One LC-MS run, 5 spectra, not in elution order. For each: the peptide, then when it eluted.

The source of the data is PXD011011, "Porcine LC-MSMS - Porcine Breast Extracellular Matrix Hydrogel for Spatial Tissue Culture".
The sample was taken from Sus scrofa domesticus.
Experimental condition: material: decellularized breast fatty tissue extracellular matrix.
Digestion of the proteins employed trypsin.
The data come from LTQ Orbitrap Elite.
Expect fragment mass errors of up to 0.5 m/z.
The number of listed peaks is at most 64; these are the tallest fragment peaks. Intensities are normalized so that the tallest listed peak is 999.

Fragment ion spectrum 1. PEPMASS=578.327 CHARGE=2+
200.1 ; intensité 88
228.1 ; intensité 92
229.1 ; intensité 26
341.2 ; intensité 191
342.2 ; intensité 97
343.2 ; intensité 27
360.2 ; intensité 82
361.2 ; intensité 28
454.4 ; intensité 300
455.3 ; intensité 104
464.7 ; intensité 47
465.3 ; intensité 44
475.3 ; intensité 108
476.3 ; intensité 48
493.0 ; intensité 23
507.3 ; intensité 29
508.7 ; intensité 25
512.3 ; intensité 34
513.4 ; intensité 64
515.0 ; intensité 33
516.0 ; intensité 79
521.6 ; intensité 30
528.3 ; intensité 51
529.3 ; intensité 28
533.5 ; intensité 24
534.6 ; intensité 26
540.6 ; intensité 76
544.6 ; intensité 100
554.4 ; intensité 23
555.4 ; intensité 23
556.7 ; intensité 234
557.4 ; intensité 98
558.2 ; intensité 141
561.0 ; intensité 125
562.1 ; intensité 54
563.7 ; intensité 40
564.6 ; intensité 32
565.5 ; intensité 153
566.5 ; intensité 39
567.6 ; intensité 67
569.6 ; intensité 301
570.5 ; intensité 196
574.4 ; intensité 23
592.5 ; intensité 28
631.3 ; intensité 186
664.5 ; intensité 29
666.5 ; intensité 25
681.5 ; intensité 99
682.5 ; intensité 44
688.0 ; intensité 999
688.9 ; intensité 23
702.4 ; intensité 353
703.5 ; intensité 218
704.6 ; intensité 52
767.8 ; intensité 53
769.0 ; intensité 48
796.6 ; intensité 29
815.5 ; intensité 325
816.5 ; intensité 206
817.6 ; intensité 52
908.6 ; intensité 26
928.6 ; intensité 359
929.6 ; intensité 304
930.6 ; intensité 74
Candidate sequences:
- NILIQVDNAR (99%)
Fragment assignments: 200.1 a2+, 228.1 b2+, 341.2 b3+, 360.2 y3+, 361.2 y3+ iso1, 454.4 b4+, 455.3 b4+ iso1, 475.3 y4+, 554.4 a5+, 557.4 y5-NH3+, 569.6 p-H2O++, 574.4 y5+, 664.5 b6-NH3+, 681.5 b6+, 682.5 b6+ iso1, 702.4 y6+, 796.6 b7+, 815.5 y7+, 816.5 y7+ iso1, 928.6 y8+
RT (min): 93.7

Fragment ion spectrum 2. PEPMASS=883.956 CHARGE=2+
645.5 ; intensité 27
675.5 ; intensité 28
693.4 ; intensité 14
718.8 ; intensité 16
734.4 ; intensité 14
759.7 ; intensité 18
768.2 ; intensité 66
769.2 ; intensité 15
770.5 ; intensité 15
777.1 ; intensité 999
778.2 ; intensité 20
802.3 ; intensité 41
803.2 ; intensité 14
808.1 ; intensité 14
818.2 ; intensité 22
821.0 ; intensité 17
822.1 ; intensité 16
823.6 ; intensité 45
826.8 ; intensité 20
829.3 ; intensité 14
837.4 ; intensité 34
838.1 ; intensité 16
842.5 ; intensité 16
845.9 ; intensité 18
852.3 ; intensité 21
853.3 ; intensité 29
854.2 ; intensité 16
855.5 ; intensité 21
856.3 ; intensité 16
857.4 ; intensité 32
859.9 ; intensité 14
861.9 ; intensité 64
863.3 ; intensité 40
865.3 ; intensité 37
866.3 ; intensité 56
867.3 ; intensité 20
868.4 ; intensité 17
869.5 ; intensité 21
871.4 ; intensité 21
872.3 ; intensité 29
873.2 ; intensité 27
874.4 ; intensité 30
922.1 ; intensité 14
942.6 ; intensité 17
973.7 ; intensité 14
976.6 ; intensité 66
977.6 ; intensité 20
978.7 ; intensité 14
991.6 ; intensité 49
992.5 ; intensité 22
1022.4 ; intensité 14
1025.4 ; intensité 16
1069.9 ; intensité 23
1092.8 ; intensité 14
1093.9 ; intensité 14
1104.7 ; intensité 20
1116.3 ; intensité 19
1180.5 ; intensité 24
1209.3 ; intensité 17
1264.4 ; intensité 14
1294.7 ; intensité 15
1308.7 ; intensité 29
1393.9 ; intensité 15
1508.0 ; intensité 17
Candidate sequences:
- DVPFGFQTVTSDVNKL (99%)
Fragment assignments: 645.5 b6-H2O+, 675.5 y6+, 777.1 y14++, 857.4 y8-H2O+, 874.4 b8-H2O+, 976.6 y9+, 977.6 y9+ iso1, 991.6 b9+, 992.5 b9+ iso1, 1104.7 y10+, 1308.7 y12+
RT (min): 150.6

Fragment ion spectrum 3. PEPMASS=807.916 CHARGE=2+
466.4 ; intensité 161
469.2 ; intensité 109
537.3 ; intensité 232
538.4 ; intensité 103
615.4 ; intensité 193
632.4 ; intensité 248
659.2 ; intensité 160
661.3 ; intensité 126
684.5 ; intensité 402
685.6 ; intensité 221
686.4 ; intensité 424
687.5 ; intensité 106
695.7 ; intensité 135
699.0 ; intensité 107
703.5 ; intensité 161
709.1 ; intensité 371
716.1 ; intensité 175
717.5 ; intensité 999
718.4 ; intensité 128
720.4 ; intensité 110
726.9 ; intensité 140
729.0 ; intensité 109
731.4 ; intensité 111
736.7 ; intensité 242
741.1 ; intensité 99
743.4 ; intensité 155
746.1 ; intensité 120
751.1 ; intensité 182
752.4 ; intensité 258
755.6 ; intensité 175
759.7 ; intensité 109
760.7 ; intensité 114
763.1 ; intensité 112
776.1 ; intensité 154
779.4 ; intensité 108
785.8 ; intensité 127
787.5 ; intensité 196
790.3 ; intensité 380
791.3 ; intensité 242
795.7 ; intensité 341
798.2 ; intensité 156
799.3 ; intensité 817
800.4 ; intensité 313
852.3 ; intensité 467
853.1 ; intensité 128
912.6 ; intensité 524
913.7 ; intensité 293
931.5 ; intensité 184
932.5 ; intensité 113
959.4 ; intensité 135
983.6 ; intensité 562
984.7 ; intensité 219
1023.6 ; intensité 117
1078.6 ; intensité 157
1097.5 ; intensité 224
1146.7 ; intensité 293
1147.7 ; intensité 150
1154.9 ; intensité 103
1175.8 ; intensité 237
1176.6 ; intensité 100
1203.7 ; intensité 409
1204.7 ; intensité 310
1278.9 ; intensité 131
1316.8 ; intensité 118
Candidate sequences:
- ALNLGYALDFAQRY (99%)
Fragment assignments: 466.4 y3+, 537.3 y4+, 538.4 y4+ iso1, 615.4 b6-NH3+, 632.4 b6+, 659.2 y11++, 684.5 y5+, 685.6 y5+ iso1, 686.4 b7-NH3+, 687.5 b7-NH3+ iso1, 703.5 b7+, 716.1 y12++, 717.5 b13++, 912.6 y7+, 913.7 y7+ iso1, 931.5 b9+, 932.5 b9+ iso1, 983.6 y8+, 984.7 y8+ iso1, 1078.6 b10+, 1146.7 y9+, 1147.7 y9+ iso1, 1203.7 y10+, 1204.7 y10+ iso1, 1316.8 y11+
RT (min): 150.5

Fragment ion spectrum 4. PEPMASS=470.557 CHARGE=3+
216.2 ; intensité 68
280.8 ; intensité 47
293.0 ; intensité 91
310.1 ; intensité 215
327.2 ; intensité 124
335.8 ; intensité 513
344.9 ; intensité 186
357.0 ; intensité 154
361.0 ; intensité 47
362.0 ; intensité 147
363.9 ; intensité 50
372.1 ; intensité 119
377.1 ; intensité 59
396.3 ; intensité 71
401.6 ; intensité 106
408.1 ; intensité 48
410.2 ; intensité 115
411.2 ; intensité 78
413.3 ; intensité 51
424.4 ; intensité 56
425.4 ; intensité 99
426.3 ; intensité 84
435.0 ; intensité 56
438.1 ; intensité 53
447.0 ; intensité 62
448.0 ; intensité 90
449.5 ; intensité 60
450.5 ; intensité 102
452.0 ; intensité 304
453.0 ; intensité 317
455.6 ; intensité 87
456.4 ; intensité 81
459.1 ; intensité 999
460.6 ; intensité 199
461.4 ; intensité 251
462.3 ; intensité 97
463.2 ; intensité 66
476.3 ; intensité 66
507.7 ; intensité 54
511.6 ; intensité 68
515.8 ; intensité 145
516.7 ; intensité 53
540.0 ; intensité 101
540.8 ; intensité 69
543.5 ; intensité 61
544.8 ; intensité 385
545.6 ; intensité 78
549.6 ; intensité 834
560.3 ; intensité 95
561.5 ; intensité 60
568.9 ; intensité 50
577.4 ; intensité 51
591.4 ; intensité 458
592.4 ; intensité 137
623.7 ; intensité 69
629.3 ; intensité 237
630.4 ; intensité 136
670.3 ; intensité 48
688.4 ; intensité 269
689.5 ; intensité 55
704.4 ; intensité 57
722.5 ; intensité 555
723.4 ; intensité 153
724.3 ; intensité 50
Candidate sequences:
- KSEQSQMDSELK (99%)
Fragment assignments: 216.2 b2+, 327.2 b3-H2O+, 335.8 b6-H2O++, 344.9 b6++, 362.0 y6++, 410.2 b7++, 476.3 y4+, 560.3 b5+, 591.4 y5+, 592.4 y5+ iso1, 688.4 b6+, 689.5 b6+ iso1, 722.5 y6+, 723.4 y6+ iso1
RT (min): 54.8

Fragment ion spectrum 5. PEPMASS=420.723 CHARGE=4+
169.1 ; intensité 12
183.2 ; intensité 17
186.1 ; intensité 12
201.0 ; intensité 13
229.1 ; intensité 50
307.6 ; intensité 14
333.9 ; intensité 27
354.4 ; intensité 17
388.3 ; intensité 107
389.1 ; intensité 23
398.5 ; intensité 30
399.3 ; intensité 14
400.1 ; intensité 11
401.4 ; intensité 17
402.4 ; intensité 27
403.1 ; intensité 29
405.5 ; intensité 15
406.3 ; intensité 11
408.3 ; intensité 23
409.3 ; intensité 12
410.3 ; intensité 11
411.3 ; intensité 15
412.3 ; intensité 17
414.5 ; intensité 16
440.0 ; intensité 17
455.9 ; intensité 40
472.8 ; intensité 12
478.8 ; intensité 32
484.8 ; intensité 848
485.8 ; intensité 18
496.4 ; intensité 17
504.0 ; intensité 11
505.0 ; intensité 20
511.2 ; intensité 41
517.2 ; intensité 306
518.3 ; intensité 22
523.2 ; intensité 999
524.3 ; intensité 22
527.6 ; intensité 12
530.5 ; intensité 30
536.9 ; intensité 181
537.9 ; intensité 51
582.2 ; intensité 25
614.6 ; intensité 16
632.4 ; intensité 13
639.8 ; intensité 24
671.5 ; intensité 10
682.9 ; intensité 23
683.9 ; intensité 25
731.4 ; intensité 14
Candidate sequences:
- IDSSDGVKPDGIAHIR (99%)
Fragment assignments: 229.1 b2+, 333.9 y6++, 388.3 y11+++, 403.1 b4+, 484.8 y14+++, 517.2 y15-H2O+++, 523.2 y15+++, 582.2 y11++, 682.9 y13++
RT (min): 82.1